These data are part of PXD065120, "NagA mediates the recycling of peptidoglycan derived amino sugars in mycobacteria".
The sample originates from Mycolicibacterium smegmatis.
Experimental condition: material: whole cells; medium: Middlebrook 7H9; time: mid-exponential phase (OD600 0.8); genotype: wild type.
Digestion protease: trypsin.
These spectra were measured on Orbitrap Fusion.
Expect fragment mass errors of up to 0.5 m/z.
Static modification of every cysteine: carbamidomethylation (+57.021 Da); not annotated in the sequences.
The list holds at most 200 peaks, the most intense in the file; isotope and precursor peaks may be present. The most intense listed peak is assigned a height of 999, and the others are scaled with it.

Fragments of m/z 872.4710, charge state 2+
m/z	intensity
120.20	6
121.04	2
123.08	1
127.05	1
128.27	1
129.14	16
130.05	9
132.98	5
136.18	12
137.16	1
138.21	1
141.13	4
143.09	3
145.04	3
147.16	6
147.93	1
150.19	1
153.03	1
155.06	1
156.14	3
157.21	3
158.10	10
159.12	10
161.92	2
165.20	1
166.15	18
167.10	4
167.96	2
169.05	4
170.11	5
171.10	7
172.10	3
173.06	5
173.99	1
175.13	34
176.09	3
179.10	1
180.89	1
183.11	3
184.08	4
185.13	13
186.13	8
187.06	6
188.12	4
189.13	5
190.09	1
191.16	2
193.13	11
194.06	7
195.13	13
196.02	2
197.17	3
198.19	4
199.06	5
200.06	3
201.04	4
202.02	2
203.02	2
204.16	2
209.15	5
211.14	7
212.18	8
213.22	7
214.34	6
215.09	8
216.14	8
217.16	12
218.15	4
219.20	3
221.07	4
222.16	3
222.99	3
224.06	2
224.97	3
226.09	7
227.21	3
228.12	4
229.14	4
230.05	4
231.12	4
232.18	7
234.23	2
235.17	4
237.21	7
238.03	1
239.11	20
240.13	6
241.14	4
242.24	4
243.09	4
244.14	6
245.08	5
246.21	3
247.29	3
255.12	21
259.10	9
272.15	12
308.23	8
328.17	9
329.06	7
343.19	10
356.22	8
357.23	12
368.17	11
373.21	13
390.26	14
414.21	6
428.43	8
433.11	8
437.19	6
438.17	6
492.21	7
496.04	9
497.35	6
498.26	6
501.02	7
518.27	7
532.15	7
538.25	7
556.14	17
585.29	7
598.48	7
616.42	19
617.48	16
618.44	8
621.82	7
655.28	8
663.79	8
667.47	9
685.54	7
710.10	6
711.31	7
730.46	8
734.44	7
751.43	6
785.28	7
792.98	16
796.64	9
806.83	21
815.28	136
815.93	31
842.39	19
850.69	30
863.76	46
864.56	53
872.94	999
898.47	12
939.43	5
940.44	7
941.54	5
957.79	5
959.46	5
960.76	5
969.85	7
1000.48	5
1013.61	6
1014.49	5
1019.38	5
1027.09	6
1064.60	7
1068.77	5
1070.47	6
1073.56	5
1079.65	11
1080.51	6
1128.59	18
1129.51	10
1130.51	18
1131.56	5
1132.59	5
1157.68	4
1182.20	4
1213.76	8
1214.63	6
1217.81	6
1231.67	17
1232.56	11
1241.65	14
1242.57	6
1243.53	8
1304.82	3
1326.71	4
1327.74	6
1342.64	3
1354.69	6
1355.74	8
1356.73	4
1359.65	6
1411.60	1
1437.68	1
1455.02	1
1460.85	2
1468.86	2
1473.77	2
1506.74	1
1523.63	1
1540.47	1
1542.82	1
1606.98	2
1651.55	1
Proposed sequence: DRLQTGNLTELINTR
Chance of being right: 99%
Monoisotopic mass: 1742.9275 Da | Precursor error: -0.0 ppm | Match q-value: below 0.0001 | From protein: Transaldolase (tal, A0QWX9) | Observed mass: 1742.927 Da | Order taken from the database: N7-L8, T9-E10, N13-T14
Fragment annotation:
* 175.13 = y1+
* 390.26 = y3+
* 616.42 = y5+
* 1073.56 = y9+
* 1130.51 = y10+
* 1231.67 = y11+
* 1359.65 = y12+
* 815.28 = y14++
* 272.15 = b2+
* 898.47 = b8+
* 1128.59 = b10+
* 1241.65 = b11+
* 1354.69 = b12+
* 158.10 = y1-NH3+
* 259.10 = y2-NH3+
* 373.21 = y3-NH3+
* 255.12 = b2-NH3+
* 368.17 = b3-NH3+
* 244.14 = a2+
* 357.23 = a3+
* 863.76 = prec-H2O++
* 1129.51 = b10+ isotope
* 1131.56 = y10+ isotope
* 1232.56 = y11+ isotope
* 1242.57 = b11+ isotope